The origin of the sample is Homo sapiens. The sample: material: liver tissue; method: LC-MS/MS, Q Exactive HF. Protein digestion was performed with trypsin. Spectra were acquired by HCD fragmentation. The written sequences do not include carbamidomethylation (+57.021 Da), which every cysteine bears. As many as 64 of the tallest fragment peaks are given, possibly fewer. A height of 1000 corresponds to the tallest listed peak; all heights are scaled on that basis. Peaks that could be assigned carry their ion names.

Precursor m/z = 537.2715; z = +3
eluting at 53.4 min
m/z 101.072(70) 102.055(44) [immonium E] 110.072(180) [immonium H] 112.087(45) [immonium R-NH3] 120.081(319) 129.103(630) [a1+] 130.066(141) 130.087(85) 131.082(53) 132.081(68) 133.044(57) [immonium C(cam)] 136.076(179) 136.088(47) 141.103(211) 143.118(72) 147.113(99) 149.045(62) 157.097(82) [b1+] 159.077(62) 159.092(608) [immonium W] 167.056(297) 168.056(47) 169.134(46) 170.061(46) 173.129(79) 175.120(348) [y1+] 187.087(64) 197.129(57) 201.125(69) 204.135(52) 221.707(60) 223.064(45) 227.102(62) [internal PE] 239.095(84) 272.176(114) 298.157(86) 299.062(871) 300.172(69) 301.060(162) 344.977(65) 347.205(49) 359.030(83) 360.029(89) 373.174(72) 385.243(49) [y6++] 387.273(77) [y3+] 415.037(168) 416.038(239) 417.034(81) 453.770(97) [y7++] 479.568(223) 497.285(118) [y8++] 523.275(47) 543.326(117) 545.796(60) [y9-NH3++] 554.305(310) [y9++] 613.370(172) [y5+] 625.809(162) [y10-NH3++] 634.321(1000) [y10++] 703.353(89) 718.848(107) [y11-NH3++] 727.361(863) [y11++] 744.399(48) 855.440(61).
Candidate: (carb)-LWCNSHRPELVR [very high]
Modified residues: carbamylation on the N-terminus | Calculated monoisotopic mass: 1608.7943 Da | Error: -1.0 ppm | Protein match: Aldo-keto reductase family 1 member C1 (AKR1C1, Q04828) | Location: 85-96 | Stretches of unproven order: P8-E9, L10-V11